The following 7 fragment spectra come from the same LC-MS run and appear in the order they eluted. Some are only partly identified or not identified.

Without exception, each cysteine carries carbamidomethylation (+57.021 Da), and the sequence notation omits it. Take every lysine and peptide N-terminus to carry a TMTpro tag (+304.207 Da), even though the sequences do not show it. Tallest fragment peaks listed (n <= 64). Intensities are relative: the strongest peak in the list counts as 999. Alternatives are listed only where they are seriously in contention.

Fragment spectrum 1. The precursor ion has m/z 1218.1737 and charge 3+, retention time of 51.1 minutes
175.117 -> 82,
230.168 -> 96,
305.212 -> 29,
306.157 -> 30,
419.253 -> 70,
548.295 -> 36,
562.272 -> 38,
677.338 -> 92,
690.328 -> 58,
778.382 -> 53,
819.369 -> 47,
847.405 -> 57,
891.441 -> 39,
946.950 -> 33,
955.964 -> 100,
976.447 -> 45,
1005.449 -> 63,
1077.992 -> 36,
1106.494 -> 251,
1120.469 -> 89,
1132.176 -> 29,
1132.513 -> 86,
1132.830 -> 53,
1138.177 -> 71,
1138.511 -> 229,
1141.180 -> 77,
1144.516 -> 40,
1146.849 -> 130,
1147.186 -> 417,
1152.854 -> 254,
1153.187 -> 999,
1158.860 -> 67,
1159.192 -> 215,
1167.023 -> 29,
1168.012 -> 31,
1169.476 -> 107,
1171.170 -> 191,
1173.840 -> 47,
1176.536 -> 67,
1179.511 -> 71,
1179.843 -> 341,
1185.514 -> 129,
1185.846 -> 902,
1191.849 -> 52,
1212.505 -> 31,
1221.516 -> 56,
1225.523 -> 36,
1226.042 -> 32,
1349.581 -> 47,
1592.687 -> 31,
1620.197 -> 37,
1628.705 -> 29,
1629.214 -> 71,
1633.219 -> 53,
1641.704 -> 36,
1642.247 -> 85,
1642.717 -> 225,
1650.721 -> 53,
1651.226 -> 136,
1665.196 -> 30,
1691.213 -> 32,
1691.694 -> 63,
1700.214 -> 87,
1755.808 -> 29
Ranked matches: {"NEETS(ph)EES(ph)QEDEKQDTWEQQQMR": "confident"}
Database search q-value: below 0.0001
Peak assignments:
175.117 -> 82 <y1>,
230.168 -> 96 <unassigned>,
305.212 -> 29 <whole tag>,
306.157 -> 30 <y2>,
419.253 -> 70 <b1>,
548.295 -> 36 <b2>,
562.272 -> 38 <y4>,
677.338 -> 92 <b3>,
690.328 -> 58 <y5>,
778.382 -> 53 <b4>,
819.369 -> 47 <y6>,
847.405 -> 57 <b5-H3PO4>,
891.441 -> 39 <y11^2+>,
946.950 -> 33 <y12-H2O^2+>,
955.964 -> 100 <y12^2+>,
976.447 -> 45 <b6-H3PO4>,
1005.449 -> 63 <y7>,
1077.992 -> 36 <y14^2+>,
1106.494 -> 251 <y8>,
1120.469 -> 89 <unassigned>,
1132.176 -> 29 <unassigned>,
1132.513 -> 86 <unassigned>,
1132.830 -> 53 <unassigned>,
1138.177 -> 71 <unassigned>,
1138.511 -> 229 <unassigned>,
1141.180 -> 77 <unassigned>,
1144.516 -> 40 <unassigned>,
1146.849 -> 130 <unassigned>,
1147.186 -> 417 <unassigned>,
1152.854 -> 254 <unassigned>,
1153.187 -> 999 <unassigned>,
1158.860 -> 67 <unassigned>,
1159.192 -> 215 <unassigned>,
1167.023 -> 29 <unassigned>,
1168.012 -> 31 <unassigned>,
1169.476 -> 107 <unassigned>,
1171.170 -> 191 <unassigned>,
1173.840 -> 47 <unassigned>,
1176.536 -> 67 <y16-H3PO4^2+>,
1179.511 -> 71 <unassigned>,
1179.843 -> 341 <unassigned>,
1185.514 -> 129 <precursor-H3PO4^3+>,
1185.846 -> 902 <unassigned>,
1191.849 -> 52 <unassigned>,
1212.505 -> 31 <precursor-NH3^3+>,
1221.516 -> 56 <y9>,
1225.523 -> 36 <y16^2+>,
1226.042 -> 32 <unassigned>,
1349.581 -> 47 <y10>,
1592.687 -> 31 <unassigned>,
1620.197 -> 37 <unassigned>,
1628.705 -> 29 <unassigned>,
1629.214 -> 71 <unassigned>,
1633.219 -> 53 <unassigned>,
1641.704 -> 36 <unassigned>,
1642.247 -> 85 <unassigned>,
1642.717 -> 225 <unassigned>,
1650.721 -> 53 <unassigned>,
1651.226 -> 136 <unassigned>,
1665.196 -> 30 <unassigned>,
1691.213 -> 32 <unassigned>,
1691.694 -> 63 <unassigned>,
1700.214 -> 87 <unassigned>,
1755.808 -> 29 <unassigned>

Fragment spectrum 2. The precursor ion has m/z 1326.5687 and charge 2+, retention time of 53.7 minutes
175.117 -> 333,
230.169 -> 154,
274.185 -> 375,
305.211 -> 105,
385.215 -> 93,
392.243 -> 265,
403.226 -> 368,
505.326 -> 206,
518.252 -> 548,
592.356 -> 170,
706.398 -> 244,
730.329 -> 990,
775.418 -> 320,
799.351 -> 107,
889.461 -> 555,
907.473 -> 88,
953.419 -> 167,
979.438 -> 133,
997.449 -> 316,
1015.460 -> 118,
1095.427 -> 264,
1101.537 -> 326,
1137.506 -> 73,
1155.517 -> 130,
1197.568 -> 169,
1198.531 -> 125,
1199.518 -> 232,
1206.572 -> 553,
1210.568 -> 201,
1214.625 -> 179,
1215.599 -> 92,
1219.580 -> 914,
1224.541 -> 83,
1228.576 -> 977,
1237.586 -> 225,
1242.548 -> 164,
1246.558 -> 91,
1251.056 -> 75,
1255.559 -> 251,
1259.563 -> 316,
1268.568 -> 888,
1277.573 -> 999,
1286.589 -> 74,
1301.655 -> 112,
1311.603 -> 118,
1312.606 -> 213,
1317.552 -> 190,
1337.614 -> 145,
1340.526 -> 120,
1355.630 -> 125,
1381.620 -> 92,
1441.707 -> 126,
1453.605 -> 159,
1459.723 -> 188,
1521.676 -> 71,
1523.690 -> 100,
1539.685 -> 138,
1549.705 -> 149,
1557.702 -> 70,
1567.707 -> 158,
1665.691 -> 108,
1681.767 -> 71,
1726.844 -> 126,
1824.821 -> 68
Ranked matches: {"SLSNS(ph)NPDISGTPTS(ph)PDDEVR": "confident"}
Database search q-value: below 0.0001
Peak assignments:
175.117 -> 333 <y1>,
230.169 -> 154 <unassigned>,
274.185 -> 375 <y2>,
305.211 -> 105 <whole tag>,
385.215 -> 93 <y3-H2O>,
392.243 -> 265 <b1>,
403.226 -> 368 <y3>,
505.326 -> 206 <b2>,
518.252 -> 548 <y4>,
592.356 -> 170 <b3>,
706.398 -> 244 <b4>,
730.329 -> 990 <y6>,
775.418 -> 320 <b5-H3PO4>,
799.351 -> 107 <y7-H3PO4>,
889.461 -> 555 <b6-H3PO4>,
907.473 -> 88 <unassigned>,
953.419 -> 167 <unassigned>,
979.438 -> 133 <unassigned>,
997.449 -> 316 <y9-H3PO4>,
1015.460 -> 118 <unassigned>,
1095.427 -> 264 <y9>,
1101.537 -> 326 <b8-H3PO4>,
1137.506 -> 73 <unassigned>,
1155.517 -> 130 <y11-H3PO4>,
1197.568 -> 169 <unassigned>,
1198.531 -> 125 <unassigned>,
1199.518 -> 232 <b8>,
1206.572 -> 553 <unassigned>,
1210.568 -> 201 <unassigned>,
1214.625 -> 179 <b9-H3PO4>,
1215.599 -> 92 <unassigned>,
1219.580 -> 914 <unassigned>,
1224.541 -> 83 <unassigned>,
1228.576 -> 977 <unassigned>,
1237.586 -> 225 <unassigned>,
1242.548 -> 164 <y12-H3PO4>,
1246.558 -> 91 <unassigned>,
1251.056 -> 75 <unassigned>,
1255.559 -> 251 <unassigned>,
1259.563 -> 316 <unassigned>,
1268.568 -> 888 <unassigned>,
1277.573 -> 999 <precursor-H3PO4^2+>,
1286.589 -> 74 <unassigned>,
1301.655 -> 112 <b10-H3PO4>,
1311.603 -> 118 <unassigned>,
1312.606 -> 213 <b9>,
1317.552 -> 190 <precursor-H2O^2+>,
1337.614 -> 145 <unassigned>,
1340.526 -> 120 <y12>,
1355.630 -> 125 <y13-H3PO4>,
1381.620 -> 92 <b10-H2O>,
1441.707 -> 126 <unassigned>,
1453.605 -> 159 <y13>,
1459.723 -> 188 <b12-H3PO4>,
1521.676 -> 71 <unassigned>,
1523.690 -> 100 <unassigned>,
1539.685 -> 138 <b12-H2O>,
1549.705 -> 149 <unassigned>,
1557.702 -> 70 <b12>,
1567.707 -> 158 <y15-H3PO4>,
1665.691 -> 108 <y15>,
1681.767 -> 71 <unassigned>,
1726.844 -> 126 <unassigned>,
1824.821 -> 68 <b15-H3PO4>

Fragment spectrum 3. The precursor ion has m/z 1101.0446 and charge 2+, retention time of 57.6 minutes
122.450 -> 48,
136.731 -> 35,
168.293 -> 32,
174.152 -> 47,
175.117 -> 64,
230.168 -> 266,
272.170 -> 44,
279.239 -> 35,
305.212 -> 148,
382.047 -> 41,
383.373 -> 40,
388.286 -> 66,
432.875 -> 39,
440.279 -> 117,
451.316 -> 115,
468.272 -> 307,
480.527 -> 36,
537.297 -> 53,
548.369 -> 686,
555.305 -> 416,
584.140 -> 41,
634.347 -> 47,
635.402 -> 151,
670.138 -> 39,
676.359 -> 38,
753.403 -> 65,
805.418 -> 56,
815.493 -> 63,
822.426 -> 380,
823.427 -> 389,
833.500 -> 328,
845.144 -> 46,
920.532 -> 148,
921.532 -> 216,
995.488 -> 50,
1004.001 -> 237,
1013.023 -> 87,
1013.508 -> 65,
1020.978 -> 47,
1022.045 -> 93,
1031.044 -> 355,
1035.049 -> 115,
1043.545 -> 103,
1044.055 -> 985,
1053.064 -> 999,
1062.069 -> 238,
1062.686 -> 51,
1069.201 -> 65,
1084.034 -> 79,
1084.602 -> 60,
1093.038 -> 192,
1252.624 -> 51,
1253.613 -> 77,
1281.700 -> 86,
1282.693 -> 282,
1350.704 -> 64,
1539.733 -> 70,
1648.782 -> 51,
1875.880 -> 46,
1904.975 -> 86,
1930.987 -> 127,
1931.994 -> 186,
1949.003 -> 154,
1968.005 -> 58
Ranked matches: {"YSPTS(ph)PTYSPTSPK": "confident"}
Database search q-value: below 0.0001
Peak assignments:
122.450 -> 48 <unassigned>,
136.731 -> 35 <unassigned>,
168.293 -> 32 <unassigned>,
174.152 -> 47 <unassigned>,
175.117 -> 64 <unassigned>,
230.168 -> 266 <unassigned>,
272.170 -> 44 <unassigned>,
279.239 -> 35 <unassigned>,
305.212 -> 148 <whole tag>,
382.047 -> 41 <unassigned>,
383.373 -> 40 <unassigned>,
388.286 -> 66 <unassigned>,
432.875 -> 39 <unassigned>,
440.279 -> 117 <a1>,
451.316 -> 115 <y1>,
468.272 -> 307 <b1>,
480.527 -> 36 <unassigned>,
537.297 -> 53 <b2-H2O>,
548.369 -> 686 <y2>,
555.305 -> 416 <b2>,
584.140 -> 41 <unassigned>,
634.347 -> 47 <b3-H2O>,
635.402 -> 151 <y3>,
670.138 -> 39 <unassigned>,
676.359 -> 38 <unassigned>,
753.403 -> 65 <b4>,
805.418 -> 56 <unassigned>,
815.493 -> 63 <y5-H2O>,
822.426 -> 380 <b5-H3PO4>,
823.427 -> 389 <b5-H3PO4 isotope>,
833.500 -> 328 <y5>,
845.144 -> 46 <unassigned>,
920.532 -> 148 <y6>,
921.532 -> 216 <unassigned>,
995.488 -> 50 <unassigned>,
1004.001 -> 237 <unassigned>,
1013.023 -> 87 <unassigned>,
1013.508 -> 65 <unassigned>,
1020.978 -> 47 <unassigned>,
1022.045 -> 93 <unassigned>,
1031.044 -> 355 <unassigned>,
1035.049 -> 115 <unassigned>,
1043.545 -> 103 <unassigned>,
1044.055 -> 985 <unassigned>,
1053.064 -> 999 <unassigned>,
1062.069 -> 238 <unassigned>,
1062.686 -> 51 <unassigned>,
1069.201 -> 65 <unassigned>,
1084.034 -> 79 <unassigned>,
1084.602 -> 60 <unassigned>,
1093.038 -> 192 <unassigned>,
1252.624 -> 51 <unassigned>,
1253.613 -> 77 <unassigned>,
1281.700 -> 86 <y9>,
1282.693 -> 282 <unassigned>,
1350.704 -> 64 <y10-H3PO4>,
1539.733 -> 70 <unassigned>,
1648.782 -> 51 <unassigned>,
1875.880 -> 46 <unassigned>,
1904.975 -> 86 <unassigned>,
1930.987 -> 127 <unassigned>,
1931.994 -> 186 <unassigned>,
1949.003 -> 154 <unassigned>,
1968.005 -> 58 <unassigned>

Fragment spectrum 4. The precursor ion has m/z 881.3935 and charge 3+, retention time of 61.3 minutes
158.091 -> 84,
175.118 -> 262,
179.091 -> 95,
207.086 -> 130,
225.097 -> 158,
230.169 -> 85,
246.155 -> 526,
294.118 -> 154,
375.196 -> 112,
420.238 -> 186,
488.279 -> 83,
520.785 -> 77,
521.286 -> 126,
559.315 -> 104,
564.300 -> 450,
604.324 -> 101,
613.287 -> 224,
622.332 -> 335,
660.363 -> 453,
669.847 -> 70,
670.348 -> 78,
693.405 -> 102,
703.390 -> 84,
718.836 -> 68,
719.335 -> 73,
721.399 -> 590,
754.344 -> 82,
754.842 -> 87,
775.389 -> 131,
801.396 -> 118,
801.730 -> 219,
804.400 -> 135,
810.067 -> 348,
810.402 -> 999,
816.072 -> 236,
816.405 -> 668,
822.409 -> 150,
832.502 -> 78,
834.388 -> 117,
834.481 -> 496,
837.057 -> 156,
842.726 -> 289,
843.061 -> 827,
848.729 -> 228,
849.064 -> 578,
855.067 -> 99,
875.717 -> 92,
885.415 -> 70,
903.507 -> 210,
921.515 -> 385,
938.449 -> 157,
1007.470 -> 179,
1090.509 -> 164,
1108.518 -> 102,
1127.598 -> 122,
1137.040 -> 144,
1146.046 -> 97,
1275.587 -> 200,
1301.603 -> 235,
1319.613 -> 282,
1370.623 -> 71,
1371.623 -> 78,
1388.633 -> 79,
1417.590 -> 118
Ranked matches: {"DTTVISHS(ph)PNTS(ph)YDTALEAR": "fairly confident", "DTTVIS(ph)HSPNTS(ph)YDTALEAR": "doubtful"}
The peaks do not settle the modification site.
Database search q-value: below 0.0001
Peak assignments, assuming the first:
158.091 -> 84 <y1-NH3>,
175.118 -> 262 <y1>,
179.091 -> 95 <unassigned>,
207.086 -> 130 <internal-SH-H2O>,
225.097 -> 158 <internal-SH>,
230.169 -> 85 <unassigned>,
246.155 -> 526 <y2>,
294.118 -> 154 <unassigned>,
375.196 -> 112 <y3>,
420.238 -> 186 <b1>,
488.279 -> 83 <y4>,
520.785 -> 77 <b7-H2O^2+>,
521.286 -> 126 <b2>,
559.315 -> 104 <y5>,
564.300 -> 450 <b8-H3PO4^2+>,
604.324 -> 101 <b3-H2O>,
613.287 -> 224 <b8^2+>,
622.332 -> 335 <b3>,
660.363 -> 453 <y6>,
669.847 -> 70 <b10-H3PO4^2+>,
670.348 -> 78 <b10-H3PO4^2+ isotope>,
693.405 -> 102 <a4>,
703.390 -> 84 <b4-H2O>,
718.836 -> 68 <b10^2+>,
719.335 -> 73 <b10^2+ isotope>,
721.399 -> 590 <b4>,
754.344 -> 82 <unassigned>,
754.842 -> 87 <unassigned>,
775.389 -> 131 <y7>,
801.396 -> 118 <unassigned>,
801.730 -> 219 <unassigned>,
804.400 -> 135 <unassigned>,
810.067 -> 348 <unassigned>,
810.402 -> 999 <unassigned>,
816.072 -> 236 <unassigned>,
816.405 -> 668 <unassigned>,
822.409 -> 150 <unassigned>,
832.502 -> 78 <unassigned>,
834.388 -> 117 <unassigned>,
834.481 -> 496 <b5>,
837.057 -> 156 <unassigned>,
842.726 -> 289 <unassigned>,
843.061 -> 827 <unassigned>,
848.729 -> 228 <precursor-H3PO4^3+>,
849.064 -> 578 <precursor-H3PO4^3+ isotope>,
855.067 -> 99 <unassigned>,
875.717 -> 92 <precursor-NH3^3+>,
885.415 -> 70 <unassigned>,
903.507 -> 210 <b6-H2O>,
921.515 -> 385 <b6>,
938.449 -> 157 <y8>,
1007.470 -> 179 <y9-H3PO4>,
1090.509 -> 164 <unassigned>,
1108.518 -> 102 <y10-H3PO4>,
1127.598 -> 122 <b8-H3PO4>,
1137.040 -> 144 <unassigned>,
1146.046 -> 97 <unassigned>,
1275.587 -> 200 <unassigned>,
1301.603 -> 235 <unassigned>,
1319.613 -> 282 <y12-H3PO4>,
1370.623 -> 71 <unassigned>,
1371.623 -> 78 <unassigned>,
1388.633 -> 79 <unassigned>,
1417.590 -> 118 <y12>

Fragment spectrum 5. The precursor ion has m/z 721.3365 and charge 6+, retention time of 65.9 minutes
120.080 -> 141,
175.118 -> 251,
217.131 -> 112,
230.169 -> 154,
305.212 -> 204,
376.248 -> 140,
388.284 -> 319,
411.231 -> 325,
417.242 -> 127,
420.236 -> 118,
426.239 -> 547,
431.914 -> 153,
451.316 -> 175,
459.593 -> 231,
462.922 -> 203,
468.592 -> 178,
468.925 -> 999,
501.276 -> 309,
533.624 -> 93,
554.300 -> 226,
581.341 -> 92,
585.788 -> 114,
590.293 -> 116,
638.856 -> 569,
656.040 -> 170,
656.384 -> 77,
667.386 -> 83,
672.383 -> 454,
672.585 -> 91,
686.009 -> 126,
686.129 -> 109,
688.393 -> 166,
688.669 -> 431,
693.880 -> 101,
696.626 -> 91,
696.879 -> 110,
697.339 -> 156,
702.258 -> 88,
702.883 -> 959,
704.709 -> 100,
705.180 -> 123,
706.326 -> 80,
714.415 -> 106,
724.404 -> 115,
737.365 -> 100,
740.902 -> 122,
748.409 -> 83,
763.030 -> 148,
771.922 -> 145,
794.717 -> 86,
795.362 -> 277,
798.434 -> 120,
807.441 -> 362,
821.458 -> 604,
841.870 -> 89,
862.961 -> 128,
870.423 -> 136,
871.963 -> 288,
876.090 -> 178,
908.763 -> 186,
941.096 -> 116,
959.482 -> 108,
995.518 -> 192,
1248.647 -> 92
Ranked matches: {"AHSEKDQPPFGDS(ph)DDS(ph)VEADKSSPGIHLER": "fairly confident"}
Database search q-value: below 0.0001
Peak assignments:
120.080 -> 141 <imm. F>,
175.118 -> 251 <y1>,
217.131 -> 112 <unassigned>,
230.169 -> 154 <unassigned>,
305.212 -> 204 <whole tag>,
376.248 -> 140 <b1>,
388.284 -> 319 <unassigned>,
411.231 -> 325 <y7^2+>,
417.242 -> 127 <y3>,
420.236 -> 118 <unassigned>,
426.239 -> 547 <b6^3+>,
431.914 -> 153 <unassigned>,
451.316 -> 175 <unassigned>,
459.593 -> 231 <unassigned>,
462.922 -> 203 <unassigned>,
468.592 -> 178 <unassigned>,
468.925 -> 999 <b7^3+>,
501.276 -> 309 <b8^3+>,
533.624 -> 93 <b9^3+>,
554.300 -> 226 <y4>,
581.341 -> 92 <b5^2+>,
585.788 -> 114 <unassigned>,
590.293 -> 116 <unassigned>,
638.856 -> 569 <b6^2+>,
656.040 -> 170 <unassigned>,
656.384 -> 77 <unassigned>,
667.386 -> 83 <y5>,
672.383 -> 454 <unassigned>,
672.585 -> 91 <unassigned>,
686.009 -> 126 <unassigned>,
686.129 -> 109 <unassigned>,
688.393 -> 166 <unassigned>,
688.669 -> 431 <unassigned>,
693.880 -> 101 <b7-H2O^2+>,
696.626 -> 91 <unassigned>,
696.879 -> 110 <unassigned>,
697.339 -> 156 <unassigned>,
702.258 -> 88 <unassigned>,
702.883 -> 959 <b7^2+>,
704.709 -> 100 <unassigned>,
705.180 -> 123 <unassigned>,
706.326 -> 80 <unassigned>,
714.415 -> 106 <y10^2+>,
724.404 -> 115 <y6>,
737.365 -> 100 <unassigned>,
740.902 -> 122 <unassigned>,
748.409 -> 83 <internal-EADK>,
763.030 -> 148 <unassigned>,
771.922 -> 145 <y11^2+>,
794.717 -> 86 <unassigned>,
795.362 -> 277 <unassigned>,
798.434 -> 120 <y12-H2O^2+>,
807.441 -> 362 <y12^2+>,
821.458 -> 604 <y7>,
841.870 -> 89 <unassigned>,
862.961 -> 128 <y13-H2O^2+>,
870.423 -> 136 <unassigned>,
871.963 -> 288 <y13^2+>,
876.090 -> 178 <unassigned>,
908.763 -> 186 <unassigned>,
941.096 -> 116 <unassigned>,
959.482 -> 108 <unassigned>,
995.518 -> 192 <y9>,
1248.647 -> 92 <unassigned>

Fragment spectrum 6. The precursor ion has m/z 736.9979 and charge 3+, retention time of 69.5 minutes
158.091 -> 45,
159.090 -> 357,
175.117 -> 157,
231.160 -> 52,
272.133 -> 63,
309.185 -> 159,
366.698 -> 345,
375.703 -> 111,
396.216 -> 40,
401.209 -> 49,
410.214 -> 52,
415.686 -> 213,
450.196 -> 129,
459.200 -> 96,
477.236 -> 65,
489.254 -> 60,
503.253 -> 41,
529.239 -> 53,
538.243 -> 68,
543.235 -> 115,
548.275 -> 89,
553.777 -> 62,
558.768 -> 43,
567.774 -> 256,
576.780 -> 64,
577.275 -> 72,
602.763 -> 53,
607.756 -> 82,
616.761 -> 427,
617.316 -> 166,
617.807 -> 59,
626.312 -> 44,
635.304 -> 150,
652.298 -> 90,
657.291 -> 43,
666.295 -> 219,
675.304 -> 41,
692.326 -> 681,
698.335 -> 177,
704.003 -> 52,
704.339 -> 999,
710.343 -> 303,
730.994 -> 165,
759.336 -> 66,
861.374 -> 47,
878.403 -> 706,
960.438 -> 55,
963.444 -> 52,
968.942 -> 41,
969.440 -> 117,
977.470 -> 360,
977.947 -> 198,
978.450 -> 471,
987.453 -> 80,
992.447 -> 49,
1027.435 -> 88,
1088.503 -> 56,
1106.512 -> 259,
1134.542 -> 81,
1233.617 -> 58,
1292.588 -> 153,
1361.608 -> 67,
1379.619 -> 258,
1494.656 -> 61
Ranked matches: {"RSS(ph)DSWEVWGSASTNR": "leaning", "RS(ph)SDSWEVWGSASTNR": "doubtful"}
The peaks do not settle the modification site.
Peak assignments, assuming the first:
158.091 -> 45 <y1-NH3>,
159.090 -> 357 <imm. W>,
175.117 -> 157 <y1>,
231.160 -> 52 <b1^2+>,
272.133 -> 63 <y2-NH3>,
309.185 -> 159 <b3-H3PO4^2+>,
366.698 -> 345 <b4-H3PO4^2+>,
375.703 -> 111 <unassigned>,
396.216 -> 40 <unassigned>,
401.209 -> 49 <unassigned>,
410.214 -> 52 <b5-H3PO4^2+>,
415.686 -> 213 <b4^2+>,
450.196 -> 129 <b5-H2O^2+>,
459.200 -> 96 <b5^2+>,
477.236 -> 65 <y4>,
489.254 -> 60 <unassigned>,
503.253 -> 41 <b6-H3PO4^2+>,
529.239 -> 53 <unassigned>,
538.243 -> 68 <unassigned>,
543.235 -> 115 <b6-H2O^2+>,
548.275 -> 89 <y5>,
553.777 -> 62 <unassigned>,
558.768 -> 43 <unassigned>,
567.774 -> 256 <b7-H3PO4^2+>,
576.780 -> 64 <unassigned>,
577.275 -> 72 <unassigned>,
602.763 -> 53 <unassigned>,
607.756 -> 82 <b7-H2O^2+>,
616.761 -> 427 <b7^2+>,
617.316 -> 166 <unassigned>,
617.807 -> 59 <unassigned>,
626.312 -> 44 <unassigned>,
635.304 -> 150 <y6>,
652.298 -> 90 <unassigned>,
657.291 -> 43 <b8-H2O^2+>,
666.295 -> 219 <b8^2+>,
675.304 -> 41 <y7-NH3>,
692.326 -> 681 <y7>,
698.335 -> 177 <unassigned>,
704.003 -> 52 <unassigned>,
704.339 -> 999 <precursor-H3PO4^3+>,
710.343 -> 303 <b9-H3PO4^2+>,
730.994 -> 165 <precursor-H2O^3+>,
759.336 -> 66 <b9^2+>,
861.374 -> 47 <y8-NH3>,
878.403 -> 706 <y8>,
960.438 -> 55 <y9-NH3>,
963.444 -> 52 <unassigned>,
968.942 -> 41 <b15-H3PO4^2+>,
969.440 -> 117 <unassigned>,
977.470 -> 360 <y9>,
977.947 -> 198 <unassigned>,
978.450 -> 471 <unassigned>,
987.453 -> 80 <unassigned>,
992.447 -> 49 <unassigned>,
1027.435 -> 88 <unassigned>,
1088.503 -> 56 <y10-H2O>,
1106.512 -> 259 <y10>,
1134.542 -> 81 <b7-H3PO4>,
1233.617 -> 58 <b8-H3PO4>,
1292.588 -> 153 <y11>,
1361.608 -> 67 <y12-H2O>,
1379.619 -> 258 <y12>,
1494.656 -> 61 <y13>

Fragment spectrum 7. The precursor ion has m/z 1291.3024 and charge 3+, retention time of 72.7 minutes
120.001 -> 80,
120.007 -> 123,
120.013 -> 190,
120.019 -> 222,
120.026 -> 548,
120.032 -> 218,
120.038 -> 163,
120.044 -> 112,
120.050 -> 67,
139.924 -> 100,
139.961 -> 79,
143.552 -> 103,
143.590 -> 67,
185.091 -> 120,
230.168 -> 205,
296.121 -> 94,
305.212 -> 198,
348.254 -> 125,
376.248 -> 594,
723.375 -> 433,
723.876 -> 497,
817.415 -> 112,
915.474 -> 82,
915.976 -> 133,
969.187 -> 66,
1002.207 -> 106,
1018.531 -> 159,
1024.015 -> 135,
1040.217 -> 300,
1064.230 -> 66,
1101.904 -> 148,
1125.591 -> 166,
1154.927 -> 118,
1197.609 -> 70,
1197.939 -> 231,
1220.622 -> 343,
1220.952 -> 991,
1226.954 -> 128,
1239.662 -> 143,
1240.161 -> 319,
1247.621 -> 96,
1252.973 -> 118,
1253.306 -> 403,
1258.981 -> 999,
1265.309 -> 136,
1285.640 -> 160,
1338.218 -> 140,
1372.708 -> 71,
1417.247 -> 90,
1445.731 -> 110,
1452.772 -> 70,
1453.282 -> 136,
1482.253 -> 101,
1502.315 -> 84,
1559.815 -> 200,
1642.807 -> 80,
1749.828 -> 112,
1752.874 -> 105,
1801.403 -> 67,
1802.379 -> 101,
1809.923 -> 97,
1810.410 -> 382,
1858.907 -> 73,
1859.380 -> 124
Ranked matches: {"APTTVEDRVGDSTPVSEKPVSAAVDANASES(ph)P": "doubtful", "APTTVEDRVGDSTPVSEKPVSAAVDANAS(ph)ESP": "doubtful", "APTTVEDRVGDSTPVSEKPVS(ph)AAVDANASESP": "doubtful"}
The peaks do not settle the modification site.
Peak assignments, assuming the first:
120.001 -> 80 <unassigned>,
120.007 -> 123 <unassigned>,
120.013 -> 190 <unassigned>,
120.019 -> 222 <unassigned>,
120.026 -> 548 <unassigned>,
120.032 -> 218 <unassigned>,
120.038 -> 163 <unassigned>,
120.044 -> 112 <unassigned>,
120.050 -> 67 <unassigned>,
139.924 -> 100 <unassigned>,
139.961 -> 79 <unassigned>,
143.552 -> 103 <unassigned>,
143.590 -> 67 <unassigned>,
185.091 -> 120 <y2-H3PO4>,
230.168 -> 205 <unassigned>,
296.121 -> 94 <unassigned>,
305.212 -> 198 <whole tag>,
348.254 -> 125 <a1>,
376.248 -> 594 <b1>,
723.375 -> 433 <b11^2+>,
723.876 -> 497 <b11^2+ isotope>,
817.415 -> 112 <b13^2+>,
915.474 -> 82 <b15^2+>,
915.976 -> 133 <b15^2+ isotope>,
969.187 -> 66 <unassigned>,
1002.207 -> 106 <unassigned>,
1018.531 -> 159 <b7>,
1024.015 -> 135 <unassigned>,
1040.217 -> 300 <unassigned>,
1064.230 -> 66 <unassigned>,
1101.904 -> 148 <unassigned>,
1125.591 -> 166 <unassigned>,
1154.927 -> 118 <unassigned>,
1197.609 -> 70 <unassigned>,
1197.939 -> 231 <unassigned>,
1220.622 -> 343 <unassigned>,
1220.952 -> 991 <unassigned>,
1226.954 -> 128 <unassigned>,
1239.662 -> 143 <b18^2+>,
1240.161 -> 319 <b18^2+ isotope>,
1247.621 -> 96 <unassigned>,
1252.973 -> 118 <unassigned>,
1253.306 -> 403 <unassigned>,
1258.981 -> 999 <unassigned>,
1265.309 -> 136 <unassigned>,
1285.640 -> 160 <unassigned>,
1338.218 -> 140 <unassigned>,
1372.708 -> 71 <b21-NH3^2+>,
1417.247 -> 90 <unassigned>,
1445.731 -> 110 <b11>,
1452.772 -> 70 <unassigned>,
1453.282 -> 136 <unassigned>,
1482.253 -> 101 <unassigned>,
1502.315 -> 84 <unassigned>,
1559.815 -> 200 <unassigned>,
1642.807 -> 80 <unassigned>,
1749.828 -> 112 <unassigned>,
1752.874 -> 105 <unassigned>,
1801.403 -> 67 <unassigned>,
1802.379 -> 101 <unassigned>,
1809.923 -> 97 <unassigned>,
1810.410 -> 382 <unassigned>,
1858.907 -> 73 <unassigned>,
1859.380 -> 124 <unassigned>

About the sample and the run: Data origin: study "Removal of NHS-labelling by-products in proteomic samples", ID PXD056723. Species in the dataset: Homo sapiens and Bos taurus. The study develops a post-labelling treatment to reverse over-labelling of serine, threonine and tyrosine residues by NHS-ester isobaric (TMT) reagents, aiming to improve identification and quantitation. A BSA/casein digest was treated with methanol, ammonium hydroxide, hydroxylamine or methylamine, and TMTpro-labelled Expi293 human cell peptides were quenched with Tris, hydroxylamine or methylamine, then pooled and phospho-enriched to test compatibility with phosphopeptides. The sample: strain: Expi293; material: cell line tryptic peptides; treatment: pooled quench conditions; extract: phosphopeptide enriched (Zr IMAC); pooled channels: Tris, hydroxylamine, methylamine quench. Proteolysis: trypsin. Fragmentation by HCD; spectra measured on Orbitrap Ascend.